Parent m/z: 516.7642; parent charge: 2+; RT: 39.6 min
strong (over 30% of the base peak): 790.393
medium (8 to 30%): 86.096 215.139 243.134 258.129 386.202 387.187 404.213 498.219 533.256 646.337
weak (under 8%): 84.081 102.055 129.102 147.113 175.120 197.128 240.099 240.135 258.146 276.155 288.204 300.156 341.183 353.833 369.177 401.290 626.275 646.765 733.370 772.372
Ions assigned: 84.081: K-NH3 immonium, 86.096: L/I immonium, 102.055: E immonium, 129.102: y1-H2O, 147.113: y1, 215.139: a2, 243.134: b2, 258.129: y4-H2O^2+, 258.146: y2-H2O, 276.155: y2, 300.156: b3, 369.177: b4-H2O, 386.202: y3-H2O, 387.187: b4, 404.213: y3, 533.256: y4, 646.337: y5, 733.370: y6, 790.393: y7
ID: LEGSLEQEK
Confidence in the match: confident, 99%
PTMs: none | Formula: C43H73N11O18 | Precursor mass error: +0.3 ppm | Intensity explained: 87% | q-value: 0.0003 | Precursor neutral mass: 1031.514 Da | Peptide ends: one end was not made by the enzyme

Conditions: Origin (species): Mus musculus. Sample conditions: strain: CBB6F1; material: mandible (dentary); genotype: wild type; treatment: post-mortem at 21 °C; time: 24 h post-mortem. Protease for the digest: trypsin. Analysis was carried out on Q Exactive.